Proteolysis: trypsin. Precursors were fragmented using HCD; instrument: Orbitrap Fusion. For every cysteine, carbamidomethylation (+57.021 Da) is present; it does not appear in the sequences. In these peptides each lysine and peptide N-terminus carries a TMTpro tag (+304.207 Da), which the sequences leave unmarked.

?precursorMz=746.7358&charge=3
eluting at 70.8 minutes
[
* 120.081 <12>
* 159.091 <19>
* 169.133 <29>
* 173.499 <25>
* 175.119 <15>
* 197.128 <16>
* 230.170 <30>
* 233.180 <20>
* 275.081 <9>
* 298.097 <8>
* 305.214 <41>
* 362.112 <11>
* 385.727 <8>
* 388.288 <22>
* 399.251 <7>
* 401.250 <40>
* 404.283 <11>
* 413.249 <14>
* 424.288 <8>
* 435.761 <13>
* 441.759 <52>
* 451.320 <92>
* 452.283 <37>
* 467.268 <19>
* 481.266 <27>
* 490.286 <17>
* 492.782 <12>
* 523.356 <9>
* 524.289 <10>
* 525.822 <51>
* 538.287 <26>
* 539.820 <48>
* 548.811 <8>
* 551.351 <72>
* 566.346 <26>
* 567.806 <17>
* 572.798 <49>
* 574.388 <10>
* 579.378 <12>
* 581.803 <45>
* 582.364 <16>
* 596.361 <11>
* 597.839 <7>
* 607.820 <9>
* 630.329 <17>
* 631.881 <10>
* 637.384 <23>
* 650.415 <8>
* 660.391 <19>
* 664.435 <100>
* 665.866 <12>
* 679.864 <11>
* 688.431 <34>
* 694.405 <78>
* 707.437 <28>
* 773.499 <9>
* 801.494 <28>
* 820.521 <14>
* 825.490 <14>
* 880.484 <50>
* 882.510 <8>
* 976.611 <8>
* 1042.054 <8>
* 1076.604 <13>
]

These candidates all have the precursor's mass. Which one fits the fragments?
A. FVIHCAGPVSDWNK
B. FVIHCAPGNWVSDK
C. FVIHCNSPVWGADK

Candidate C.

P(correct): 99%
Annotated peaks: {"Imm-F": 120.081, "Imm-W": 159.091, "internal PV-CO": 169.133, "internal PV": 197.128, "internal CN": 275.081, "internal HC": 298.097, "tag ion": 305.214, "internal CNS": 362.112, "b4++": 401.250, "a1+": 424.288, "y1+": 451.320, "b1+": 452.283, "b5++": 481.266, "a2+": 523.356, "b6++": 538.287, "b2+": 551.351, "y2+": 566.346, "b7-H2O++": 572.798, "b7++": 581.803, "b8++": 630.329, "y3+": 637.384, "b3+": 664.435, "b9++": 679.864, "y4+": 694.405, "a4+": 773.499, "b4+": 801.494, "y5+": 880.484, "y7+": 1076.604}